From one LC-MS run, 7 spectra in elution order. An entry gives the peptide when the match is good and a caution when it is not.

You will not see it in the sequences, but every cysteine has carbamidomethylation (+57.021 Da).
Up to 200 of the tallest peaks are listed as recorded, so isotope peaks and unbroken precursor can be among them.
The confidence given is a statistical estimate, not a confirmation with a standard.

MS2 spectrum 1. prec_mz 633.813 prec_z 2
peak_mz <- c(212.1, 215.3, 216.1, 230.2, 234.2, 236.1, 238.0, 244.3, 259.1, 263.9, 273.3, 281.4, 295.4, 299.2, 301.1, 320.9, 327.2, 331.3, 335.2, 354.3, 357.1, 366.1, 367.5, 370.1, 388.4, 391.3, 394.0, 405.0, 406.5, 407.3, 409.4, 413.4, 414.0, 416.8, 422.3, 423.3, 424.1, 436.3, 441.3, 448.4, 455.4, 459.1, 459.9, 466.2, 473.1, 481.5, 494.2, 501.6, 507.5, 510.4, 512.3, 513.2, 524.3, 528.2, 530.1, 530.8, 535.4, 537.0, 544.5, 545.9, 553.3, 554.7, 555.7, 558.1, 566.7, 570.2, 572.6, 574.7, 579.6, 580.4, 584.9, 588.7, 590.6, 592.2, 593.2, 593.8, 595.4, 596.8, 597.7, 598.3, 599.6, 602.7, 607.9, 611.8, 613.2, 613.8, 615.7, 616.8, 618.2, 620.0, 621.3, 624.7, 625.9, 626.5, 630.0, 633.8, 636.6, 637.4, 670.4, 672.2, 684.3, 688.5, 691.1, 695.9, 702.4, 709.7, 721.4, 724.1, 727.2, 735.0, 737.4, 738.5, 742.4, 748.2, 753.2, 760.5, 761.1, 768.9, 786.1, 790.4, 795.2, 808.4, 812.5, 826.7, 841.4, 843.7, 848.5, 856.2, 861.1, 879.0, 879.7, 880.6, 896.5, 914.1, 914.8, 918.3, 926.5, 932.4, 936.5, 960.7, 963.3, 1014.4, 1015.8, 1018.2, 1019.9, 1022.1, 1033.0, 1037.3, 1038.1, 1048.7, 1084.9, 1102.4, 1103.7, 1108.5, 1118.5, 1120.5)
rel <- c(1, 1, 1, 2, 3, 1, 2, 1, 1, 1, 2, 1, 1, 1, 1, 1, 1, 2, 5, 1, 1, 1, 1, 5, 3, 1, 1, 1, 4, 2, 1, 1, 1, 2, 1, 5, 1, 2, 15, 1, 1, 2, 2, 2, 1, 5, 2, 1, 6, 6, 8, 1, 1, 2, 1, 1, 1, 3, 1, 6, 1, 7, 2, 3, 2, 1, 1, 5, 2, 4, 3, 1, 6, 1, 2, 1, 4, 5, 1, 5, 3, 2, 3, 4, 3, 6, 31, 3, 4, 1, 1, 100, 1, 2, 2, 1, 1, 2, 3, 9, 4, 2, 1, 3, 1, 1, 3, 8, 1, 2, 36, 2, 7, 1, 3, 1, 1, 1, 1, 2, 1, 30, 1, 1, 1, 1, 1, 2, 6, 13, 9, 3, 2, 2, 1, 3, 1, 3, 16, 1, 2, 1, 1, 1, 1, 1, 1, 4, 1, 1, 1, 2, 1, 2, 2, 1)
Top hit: ASATGAATETATSK
Reliability: 0.99
Matched intensity: 45%
Bond coverage: 8 of 13
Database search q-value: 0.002
Peak labels:
mz,ion
624.7,prec-H2O²⁺
737.4,y7
808.4,y8
936.5,y10
441.3,b6-H2O
879.7,y9
512.3,b7-H2O
742.4,b9-H2O
507.5,y5
335.2,y3
370.1,b5-H2O
234.2,y2
613.2,b8-H2O
932.4,b11
880.6,y9 iso1
790.4,y8-H2O
1108.5,y12
738.5,y7 iso1
513.2,b7-H2O iso1

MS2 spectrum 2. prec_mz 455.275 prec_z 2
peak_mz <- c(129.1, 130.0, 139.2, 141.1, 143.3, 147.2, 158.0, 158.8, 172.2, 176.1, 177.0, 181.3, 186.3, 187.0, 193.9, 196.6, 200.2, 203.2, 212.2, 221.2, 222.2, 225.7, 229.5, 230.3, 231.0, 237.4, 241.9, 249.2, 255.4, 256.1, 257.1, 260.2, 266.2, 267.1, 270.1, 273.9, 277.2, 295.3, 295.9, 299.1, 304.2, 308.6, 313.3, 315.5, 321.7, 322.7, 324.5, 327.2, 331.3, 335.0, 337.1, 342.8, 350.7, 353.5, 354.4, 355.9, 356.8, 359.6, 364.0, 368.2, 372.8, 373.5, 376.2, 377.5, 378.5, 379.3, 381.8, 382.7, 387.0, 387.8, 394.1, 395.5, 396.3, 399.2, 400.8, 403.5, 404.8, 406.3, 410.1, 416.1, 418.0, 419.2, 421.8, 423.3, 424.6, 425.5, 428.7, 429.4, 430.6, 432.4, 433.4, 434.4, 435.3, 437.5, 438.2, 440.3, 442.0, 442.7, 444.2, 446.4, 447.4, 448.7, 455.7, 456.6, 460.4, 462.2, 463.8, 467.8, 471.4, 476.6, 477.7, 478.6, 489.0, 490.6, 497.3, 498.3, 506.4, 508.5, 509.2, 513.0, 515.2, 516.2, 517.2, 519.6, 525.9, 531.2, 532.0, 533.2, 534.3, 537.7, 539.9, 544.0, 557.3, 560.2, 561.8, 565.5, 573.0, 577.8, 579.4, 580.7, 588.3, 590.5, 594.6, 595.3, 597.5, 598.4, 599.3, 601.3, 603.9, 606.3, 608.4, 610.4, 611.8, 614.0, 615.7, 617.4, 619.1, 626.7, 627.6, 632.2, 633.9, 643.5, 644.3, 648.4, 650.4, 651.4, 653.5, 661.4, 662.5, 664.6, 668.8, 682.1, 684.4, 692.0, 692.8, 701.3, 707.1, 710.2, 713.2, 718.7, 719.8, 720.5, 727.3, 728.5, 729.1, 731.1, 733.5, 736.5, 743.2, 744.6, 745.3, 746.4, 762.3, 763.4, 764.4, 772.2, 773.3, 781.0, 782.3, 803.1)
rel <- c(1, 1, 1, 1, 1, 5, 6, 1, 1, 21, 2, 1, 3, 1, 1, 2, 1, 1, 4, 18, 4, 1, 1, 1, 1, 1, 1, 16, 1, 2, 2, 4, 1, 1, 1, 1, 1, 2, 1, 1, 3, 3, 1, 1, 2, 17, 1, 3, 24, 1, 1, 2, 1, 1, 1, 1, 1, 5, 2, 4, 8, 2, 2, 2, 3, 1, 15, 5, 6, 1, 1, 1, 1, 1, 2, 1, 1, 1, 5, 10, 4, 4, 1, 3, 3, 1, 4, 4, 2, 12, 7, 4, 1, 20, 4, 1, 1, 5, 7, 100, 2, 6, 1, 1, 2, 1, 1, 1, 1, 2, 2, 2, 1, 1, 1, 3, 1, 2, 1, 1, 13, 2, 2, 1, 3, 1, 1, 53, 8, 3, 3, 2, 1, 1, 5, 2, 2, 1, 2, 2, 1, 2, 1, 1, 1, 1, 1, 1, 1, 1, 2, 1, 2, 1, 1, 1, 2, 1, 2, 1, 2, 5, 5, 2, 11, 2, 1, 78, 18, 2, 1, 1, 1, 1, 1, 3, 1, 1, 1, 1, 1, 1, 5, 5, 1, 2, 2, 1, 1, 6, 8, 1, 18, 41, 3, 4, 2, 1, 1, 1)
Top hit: FTKTTAIK
Reliability: 0.95
Matched intensity: 51%
Bond coverage: 7 of 7
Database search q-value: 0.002
Peak labels:
mz,ion
446.4,prec-H2O²⁺
661.4,y6
533.2,y5
763.4,b7
331.3,y3
662.5,y6 iso1
221.2,a2
249.2,b2
381.8,y7²⁺
515.2,y5-H2O
432.4,y4
650.4,b6
534.3,y5 iso1
372.8,y7-H2O²⁺
147.2,y1
260.2,y2
764.4,b7 iso1
516.2,y5-H2O iso1
651.4,b6 iso1

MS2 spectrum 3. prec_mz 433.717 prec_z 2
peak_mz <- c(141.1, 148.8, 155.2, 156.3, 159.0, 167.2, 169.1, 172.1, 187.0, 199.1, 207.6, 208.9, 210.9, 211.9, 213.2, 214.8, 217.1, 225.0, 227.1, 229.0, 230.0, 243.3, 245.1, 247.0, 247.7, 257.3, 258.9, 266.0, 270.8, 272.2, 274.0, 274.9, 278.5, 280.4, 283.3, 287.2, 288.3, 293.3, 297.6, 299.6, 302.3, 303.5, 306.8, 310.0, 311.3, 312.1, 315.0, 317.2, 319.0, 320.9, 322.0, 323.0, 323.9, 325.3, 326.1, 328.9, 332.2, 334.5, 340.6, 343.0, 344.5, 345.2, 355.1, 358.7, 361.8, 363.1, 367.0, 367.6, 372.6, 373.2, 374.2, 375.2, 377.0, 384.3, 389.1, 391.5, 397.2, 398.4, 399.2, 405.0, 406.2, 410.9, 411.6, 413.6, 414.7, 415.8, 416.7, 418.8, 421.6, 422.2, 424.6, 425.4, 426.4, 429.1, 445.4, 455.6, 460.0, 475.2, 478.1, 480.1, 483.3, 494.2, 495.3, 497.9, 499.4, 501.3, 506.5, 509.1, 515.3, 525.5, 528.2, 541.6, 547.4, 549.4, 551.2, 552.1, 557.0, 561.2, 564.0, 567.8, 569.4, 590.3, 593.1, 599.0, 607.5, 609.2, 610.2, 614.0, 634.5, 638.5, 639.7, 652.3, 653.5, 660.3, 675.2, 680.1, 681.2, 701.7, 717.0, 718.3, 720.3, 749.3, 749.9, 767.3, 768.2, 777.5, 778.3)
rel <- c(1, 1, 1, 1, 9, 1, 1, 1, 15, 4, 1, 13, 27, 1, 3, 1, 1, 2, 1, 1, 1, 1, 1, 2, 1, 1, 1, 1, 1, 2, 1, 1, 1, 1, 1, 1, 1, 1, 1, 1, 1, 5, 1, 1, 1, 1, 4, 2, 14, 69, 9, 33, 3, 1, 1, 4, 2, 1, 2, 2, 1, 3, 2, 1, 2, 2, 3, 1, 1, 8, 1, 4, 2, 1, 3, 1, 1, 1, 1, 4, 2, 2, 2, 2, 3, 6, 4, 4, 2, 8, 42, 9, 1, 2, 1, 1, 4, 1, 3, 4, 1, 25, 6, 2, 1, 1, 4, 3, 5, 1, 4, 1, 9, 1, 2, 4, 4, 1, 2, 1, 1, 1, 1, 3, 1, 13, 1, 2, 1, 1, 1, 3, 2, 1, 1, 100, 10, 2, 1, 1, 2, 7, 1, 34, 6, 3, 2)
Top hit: VSADPSYK
Reliability: 0.95
Matched intensity: 41%
Bond coverage: 4 of 7
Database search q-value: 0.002
Peak labels:
mz,ion
680.1,y6
424.6,prec-H2O²⁺
767.3,y7
494.2,y4
187.0,b2
609.2,y5
681.2,y6 iso1
159.0,a2
373.2,b4
749.3,y7-H2O
495.3,y4 iso1
768.2,y7 iso1
374.2,b4 iso1
610.2,y5 iso1

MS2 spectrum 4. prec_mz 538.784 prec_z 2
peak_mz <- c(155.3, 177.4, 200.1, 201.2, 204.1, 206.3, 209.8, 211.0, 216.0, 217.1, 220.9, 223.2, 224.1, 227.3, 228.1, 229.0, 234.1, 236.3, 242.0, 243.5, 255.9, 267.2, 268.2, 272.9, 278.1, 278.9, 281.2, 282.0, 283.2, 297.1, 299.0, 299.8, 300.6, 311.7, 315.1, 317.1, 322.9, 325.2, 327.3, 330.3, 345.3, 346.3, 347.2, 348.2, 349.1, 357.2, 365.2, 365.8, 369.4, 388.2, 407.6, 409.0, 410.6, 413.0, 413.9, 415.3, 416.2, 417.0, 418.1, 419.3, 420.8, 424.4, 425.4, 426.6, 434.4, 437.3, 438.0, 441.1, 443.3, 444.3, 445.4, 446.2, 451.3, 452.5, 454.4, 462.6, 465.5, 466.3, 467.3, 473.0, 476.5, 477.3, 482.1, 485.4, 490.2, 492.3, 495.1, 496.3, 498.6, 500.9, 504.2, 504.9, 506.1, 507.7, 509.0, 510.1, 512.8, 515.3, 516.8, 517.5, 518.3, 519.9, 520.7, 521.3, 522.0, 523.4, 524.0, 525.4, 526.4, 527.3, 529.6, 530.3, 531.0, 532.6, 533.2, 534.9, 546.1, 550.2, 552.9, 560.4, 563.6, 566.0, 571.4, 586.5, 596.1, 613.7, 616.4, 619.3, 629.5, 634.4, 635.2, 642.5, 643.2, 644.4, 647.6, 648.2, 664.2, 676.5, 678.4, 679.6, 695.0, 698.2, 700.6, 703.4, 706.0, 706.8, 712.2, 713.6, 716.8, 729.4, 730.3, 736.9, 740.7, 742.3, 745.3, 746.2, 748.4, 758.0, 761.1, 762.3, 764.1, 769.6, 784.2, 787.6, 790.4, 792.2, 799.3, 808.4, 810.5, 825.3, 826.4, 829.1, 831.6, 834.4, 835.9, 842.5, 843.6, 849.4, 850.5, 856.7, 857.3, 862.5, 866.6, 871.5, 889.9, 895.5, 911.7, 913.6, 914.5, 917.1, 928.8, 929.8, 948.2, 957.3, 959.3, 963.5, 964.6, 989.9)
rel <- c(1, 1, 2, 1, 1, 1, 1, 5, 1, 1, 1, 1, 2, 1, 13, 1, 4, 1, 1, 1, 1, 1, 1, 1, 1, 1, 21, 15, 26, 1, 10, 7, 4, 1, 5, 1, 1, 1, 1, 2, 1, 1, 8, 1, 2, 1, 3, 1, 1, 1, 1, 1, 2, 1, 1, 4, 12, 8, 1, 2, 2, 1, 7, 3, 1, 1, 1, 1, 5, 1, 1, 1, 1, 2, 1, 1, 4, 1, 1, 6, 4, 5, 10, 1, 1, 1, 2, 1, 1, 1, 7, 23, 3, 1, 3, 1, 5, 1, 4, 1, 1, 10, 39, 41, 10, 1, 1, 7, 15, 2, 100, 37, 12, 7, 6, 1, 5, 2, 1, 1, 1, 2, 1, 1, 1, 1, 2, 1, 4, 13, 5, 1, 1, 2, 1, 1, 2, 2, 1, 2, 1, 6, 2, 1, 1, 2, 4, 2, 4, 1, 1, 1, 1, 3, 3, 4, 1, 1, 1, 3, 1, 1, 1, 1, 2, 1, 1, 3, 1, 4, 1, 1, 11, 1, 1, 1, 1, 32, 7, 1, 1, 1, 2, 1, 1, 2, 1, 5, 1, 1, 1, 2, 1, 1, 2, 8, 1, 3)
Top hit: LNSQTGELSK
Reliability: 0.99
Matched intensity: 33%
Bond coverage: 6 of 9
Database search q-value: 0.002
Peak labels:
mz,ion
529.6,prec-H2O²⁺
849.4,y8
526.4,b5-H2O
634.4,y6
228.1,b2
416.2,y8-H2O²⁺
482.1,y9²⁺
347.2,y3
963.5,y9
850.5,y8 iso1
533.2,y5
443.3,b4
635.2,y6 iso1
415.3,a4
712.2,b7-H2O
234.1,y2
745.3,y7-NH3
330.3,y3-NH3
616.4,y6-H2O
964.6,y9 iso1
444.3,b4 iso1

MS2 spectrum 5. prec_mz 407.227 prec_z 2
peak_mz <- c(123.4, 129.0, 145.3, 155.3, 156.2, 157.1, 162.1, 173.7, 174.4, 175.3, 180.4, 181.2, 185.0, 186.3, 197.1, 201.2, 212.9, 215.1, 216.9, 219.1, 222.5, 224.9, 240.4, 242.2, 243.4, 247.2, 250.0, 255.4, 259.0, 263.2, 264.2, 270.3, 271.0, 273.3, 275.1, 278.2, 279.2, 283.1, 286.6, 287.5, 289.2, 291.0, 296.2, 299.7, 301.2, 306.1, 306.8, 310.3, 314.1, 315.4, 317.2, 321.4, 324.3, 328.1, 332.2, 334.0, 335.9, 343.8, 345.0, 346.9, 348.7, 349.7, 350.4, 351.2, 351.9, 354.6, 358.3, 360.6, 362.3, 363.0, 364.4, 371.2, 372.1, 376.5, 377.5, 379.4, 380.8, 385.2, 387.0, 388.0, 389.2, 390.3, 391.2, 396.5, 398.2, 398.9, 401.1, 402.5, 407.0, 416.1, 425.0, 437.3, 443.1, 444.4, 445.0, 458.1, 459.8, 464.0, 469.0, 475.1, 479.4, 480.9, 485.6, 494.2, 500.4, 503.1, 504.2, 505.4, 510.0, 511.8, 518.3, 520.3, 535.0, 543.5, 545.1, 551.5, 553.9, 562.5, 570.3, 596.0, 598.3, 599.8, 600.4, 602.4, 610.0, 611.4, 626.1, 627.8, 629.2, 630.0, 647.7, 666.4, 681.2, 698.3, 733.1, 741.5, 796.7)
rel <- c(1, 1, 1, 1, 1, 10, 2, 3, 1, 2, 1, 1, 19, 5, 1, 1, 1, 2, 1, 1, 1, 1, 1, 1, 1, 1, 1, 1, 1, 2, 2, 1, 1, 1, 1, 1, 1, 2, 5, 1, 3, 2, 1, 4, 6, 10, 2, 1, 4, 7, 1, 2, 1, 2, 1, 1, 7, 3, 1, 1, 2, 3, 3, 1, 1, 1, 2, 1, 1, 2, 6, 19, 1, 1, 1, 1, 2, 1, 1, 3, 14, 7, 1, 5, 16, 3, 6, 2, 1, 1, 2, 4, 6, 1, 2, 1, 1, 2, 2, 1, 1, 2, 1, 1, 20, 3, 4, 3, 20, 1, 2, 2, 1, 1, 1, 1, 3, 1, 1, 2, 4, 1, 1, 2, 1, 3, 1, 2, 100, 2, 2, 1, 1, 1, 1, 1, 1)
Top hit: ALEEPVR
Reliability: 0.70
Peak labels:
mz,ion
629.2,y5
500.4,y4
371.2,y3
185.0,b2
398.2,prec-H2O²⁺
157.1,a2 or y1-H2O
306.1,y5-H2O²⁺
443.1,b4
314.1,b3
372.1,y3 iso1

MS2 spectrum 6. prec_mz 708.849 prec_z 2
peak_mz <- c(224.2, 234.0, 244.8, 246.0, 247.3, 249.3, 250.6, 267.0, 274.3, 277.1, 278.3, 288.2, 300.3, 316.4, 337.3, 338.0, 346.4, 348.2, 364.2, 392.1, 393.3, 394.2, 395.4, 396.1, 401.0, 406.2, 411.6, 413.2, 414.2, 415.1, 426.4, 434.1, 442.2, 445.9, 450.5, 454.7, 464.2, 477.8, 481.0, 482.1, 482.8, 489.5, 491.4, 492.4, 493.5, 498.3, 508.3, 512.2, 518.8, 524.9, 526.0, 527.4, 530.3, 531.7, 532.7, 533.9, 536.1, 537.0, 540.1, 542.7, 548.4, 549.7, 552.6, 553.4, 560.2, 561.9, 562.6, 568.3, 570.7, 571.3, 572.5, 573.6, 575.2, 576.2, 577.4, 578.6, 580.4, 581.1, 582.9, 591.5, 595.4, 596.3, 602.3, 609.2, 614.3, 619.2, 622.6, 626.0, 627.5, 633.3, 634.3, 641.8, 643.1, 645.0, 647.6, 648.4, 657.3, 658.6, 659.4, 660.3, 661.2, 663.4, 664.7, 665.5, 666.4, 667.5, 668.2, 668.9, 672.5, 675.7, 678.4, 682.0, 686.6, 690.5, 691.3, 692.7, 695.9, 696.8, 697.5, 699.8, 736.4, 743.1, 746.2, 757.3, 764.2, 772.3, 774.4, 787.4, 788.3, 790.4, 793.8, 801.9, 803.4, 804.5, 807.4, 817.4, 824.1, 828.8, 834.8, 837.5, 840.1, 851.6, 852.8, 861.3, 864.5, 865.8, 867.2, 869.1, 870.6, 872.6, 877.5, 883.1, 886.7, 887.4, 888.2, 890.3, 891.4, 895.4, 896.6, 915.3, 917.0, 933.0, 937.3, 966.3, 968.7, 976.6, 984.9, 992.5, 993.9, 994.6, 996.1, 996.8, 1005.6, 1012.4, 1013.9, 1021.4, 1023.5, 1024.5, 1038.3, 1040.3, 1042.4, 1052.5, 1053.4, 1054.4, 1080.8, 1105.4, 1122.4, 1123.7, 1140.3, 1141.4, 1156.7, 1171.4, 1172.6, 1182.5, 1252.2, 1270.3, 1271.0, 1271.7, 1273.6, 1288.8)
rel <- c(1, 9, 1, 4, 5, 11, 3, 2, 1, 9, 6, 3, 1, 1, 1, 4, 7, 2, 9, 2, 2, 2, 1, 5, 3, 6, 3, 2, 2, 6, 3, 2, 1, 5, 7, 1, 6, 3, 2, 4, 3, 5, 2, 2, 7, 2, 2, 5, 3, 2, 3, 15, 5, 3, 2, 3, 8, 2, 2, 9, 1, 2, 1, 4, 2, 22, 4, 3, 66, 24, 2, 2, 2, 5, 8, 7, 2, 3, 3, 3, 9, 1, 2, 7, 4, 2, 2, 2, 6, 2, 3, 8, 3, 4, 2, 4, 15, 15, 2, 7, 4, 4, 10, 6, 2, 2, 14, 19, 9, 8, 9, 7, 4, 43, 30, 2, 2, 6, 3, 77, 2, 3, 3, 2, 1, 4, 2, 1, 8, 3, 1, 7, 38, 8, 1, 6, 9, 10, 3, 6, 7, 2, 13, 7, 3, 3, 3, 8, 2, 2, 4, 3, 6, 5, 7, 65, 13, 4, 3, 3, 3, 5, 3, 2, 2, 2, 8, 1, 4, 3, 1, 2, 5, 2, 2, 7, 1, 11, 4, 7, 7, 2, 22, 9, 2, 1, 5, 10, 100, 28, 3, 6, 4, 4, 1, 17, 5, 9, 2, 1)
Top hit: YLSYSGSEHFVK
Reliability: 0.95
Matched intensity: 41%
Bond coverage: 10 of 11
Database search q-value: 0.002
Peak labels:
mz,ion
1140.3,y10
699.8,prec-H2O²⁺
570.7,y10²⁺
890.3,y8
803.4,y7
1141.4,y10 iso1
561.9,y10-H2O²⁺
1053.4,y9
1270.3,b11
527.4,b4 or y9²⁺
891.4,y8 iso1
1024.5,b9
249.3,a2
277.1,b2
1054.4,y9 iso1
364.2,b3
804.5,y7 iso1
1171.4,b10
1122.4,y10-H2O
887.4,b8
530.3,y4
246.0,y2
614.3,b5
746.2,y6
659.4,y5

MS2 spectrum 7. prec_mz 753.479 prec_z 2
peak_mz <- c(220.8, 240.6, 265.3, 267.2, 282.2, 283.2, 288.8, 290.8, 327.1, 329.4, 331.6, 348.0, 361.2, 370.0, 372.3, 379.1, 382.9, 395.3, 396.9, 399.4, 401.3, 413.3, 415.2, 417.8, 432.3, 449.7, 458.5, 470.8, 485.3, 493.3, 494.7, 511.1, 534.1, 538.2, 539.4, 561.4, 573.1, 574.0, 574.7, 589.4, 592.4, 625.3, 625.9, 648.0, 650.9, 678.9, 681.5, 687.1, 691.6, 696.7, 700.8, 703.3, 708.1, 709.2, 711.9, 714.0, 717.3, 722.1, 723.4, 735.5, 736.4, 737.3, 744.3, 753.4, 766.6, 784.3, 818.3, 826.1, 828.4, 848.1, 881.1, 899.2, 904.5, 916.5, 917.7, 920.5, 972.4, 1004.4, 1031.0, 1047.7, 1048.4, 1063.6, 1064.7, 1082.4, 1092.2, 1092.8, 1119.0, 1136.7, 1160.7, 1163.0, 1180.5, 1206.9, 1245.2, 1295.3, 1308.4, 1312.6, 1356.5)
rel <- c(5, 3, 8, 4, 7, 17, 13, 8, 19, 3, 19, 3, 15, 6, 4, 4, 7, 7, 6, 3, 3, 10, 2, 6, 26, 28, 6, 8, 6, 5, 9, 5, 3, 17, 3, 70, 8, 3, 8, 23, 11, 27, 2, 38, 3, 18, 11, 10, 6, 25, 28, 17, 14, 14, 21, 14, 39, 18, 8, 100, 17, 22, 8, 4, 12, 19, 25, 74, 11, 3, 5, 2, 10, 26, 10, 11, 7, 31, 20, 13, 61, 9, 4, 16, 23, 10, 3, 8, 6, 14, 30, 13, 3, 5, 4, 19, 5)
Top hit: not identified

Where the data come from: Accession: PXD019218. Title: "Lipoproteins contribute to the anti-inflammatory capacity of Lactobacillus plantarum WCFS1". Sample organism: Lactiplantibacillus plantarum WCFS1. Experimental condition: strain: WCFS1; material: culture supernatant proteins; medium: chemically defined medium; extract: TCA precipitation, SDS-PAGE gel slices; genotype: lgt deletion mutant; fraction: gel slice 1. The proteins were cleaved with trypsin. Instrument = LTQ Orbitrap; fragmentation = CID. Fragment masses are of low resolution, good to about 0.5 m/z.